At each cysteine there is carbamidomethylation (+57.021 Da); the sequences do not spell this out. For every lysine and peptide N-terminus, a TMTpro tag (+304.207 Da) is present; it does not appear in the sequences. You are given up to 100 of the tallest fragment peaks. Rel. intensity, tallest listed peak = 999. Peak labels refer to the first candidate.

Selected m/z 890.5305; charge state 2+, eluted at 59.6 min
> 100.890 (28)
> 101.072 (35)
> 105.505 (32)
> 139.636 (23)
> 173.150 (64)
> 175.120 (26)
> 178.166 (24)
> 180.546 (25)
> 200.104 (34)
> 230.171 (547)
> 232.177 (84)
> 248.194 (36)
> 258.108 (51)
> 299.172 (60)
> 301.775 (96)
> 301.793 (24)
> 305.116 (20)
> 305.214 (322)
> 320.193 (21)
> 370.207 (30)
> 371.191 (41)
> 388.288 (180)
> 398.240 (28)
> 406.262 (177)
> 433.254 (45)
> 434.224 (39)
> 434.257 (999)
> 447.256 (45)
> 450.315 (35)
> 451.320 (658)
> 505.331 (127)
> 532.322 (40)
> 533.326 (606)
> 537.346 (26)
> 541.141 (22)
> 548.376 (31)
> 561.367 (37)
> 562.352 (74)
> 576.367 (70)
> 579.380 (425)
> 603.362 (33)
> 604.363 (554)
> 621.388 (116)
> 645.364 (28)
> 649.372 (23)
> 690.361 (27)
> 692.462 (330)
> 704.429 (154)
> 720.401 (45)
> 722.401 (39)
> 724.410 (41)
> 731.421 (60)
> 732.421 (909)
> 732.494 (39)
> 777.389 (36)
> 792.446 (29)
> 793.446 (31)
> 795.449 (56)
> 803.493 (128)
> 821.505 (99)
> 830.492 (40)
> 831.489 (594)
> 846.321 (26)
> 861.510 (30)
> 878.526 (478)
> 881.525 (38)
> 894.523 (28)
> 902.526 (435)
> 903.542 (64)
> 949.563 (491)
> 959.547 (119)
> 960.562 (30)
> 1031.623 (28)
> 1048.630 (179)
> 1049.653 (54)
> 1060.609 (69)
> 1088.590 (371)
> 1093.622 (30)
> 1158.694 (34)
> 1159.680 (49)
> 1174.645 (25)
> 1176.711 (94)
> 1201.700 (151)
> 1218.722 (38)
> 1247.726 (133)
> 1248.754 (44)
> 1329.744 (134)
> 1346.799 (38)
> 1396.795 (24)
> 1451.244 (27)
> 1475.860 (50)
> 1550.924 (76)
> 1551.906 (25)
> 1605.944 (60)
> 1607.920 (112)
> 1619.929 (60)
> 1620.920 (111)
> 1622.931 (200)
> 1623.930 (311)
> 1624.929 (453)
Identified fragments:
- y(1), 451.320
- y(2), 579.380
- y(3), 692.462
- y(4), 821.505
- y(5), 878.526
- y(6), 949.563
- y(7), 1048.630
- y(9), 1247.726
- y(10), 1346.799
- b(1), 434.257
- b(2), 533.326
- b(3), 604.363
- b(4), 732.421
- b(5), 831.489
- b(6), 902.526
- b(7), 959.547
- b(8), 1088.590
- b(10), 1329.744
- y(2)-18, 561.367
- y(2)-17, 562.352
- y(4)-18, 803.493
- a(1), 406.262
- a(2), 505.331
- a(3), 576.367
- a(4), 704.429
- parent-18^2, 881.525
- int AQ, 200.104
- int AGE, 258.108
- int VAQ, 299.172
- int AQVA, 370.207
- int ELQ, 371.191
- int VAQV, 398.240
- Imm-Q, 101.072
- tag ion, 305.214
Suggested sequence: EVAQVAGELQK
Certainty: 0.99
Chemical formula: C66[13C]14H136N16[15N]4O24; Share of listed intensity explained: 67%; Cleavages seen: 10 of 10; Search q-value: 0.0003

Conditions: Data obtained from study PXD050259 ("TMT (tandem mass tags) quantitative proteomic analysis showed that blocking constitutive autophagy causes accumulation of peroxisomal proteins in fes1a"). Source species: Arabidopsis thaliana. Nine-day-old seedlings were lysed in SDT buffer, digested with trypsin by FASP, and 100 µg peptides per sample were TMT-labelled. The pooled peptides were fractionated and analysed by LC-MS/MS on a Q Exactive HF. Experimental condition: material: seedlings; medium: MS solid medium. Digest: trypsin. How were the spectra acquired? On Q Exactive HF, using HCD.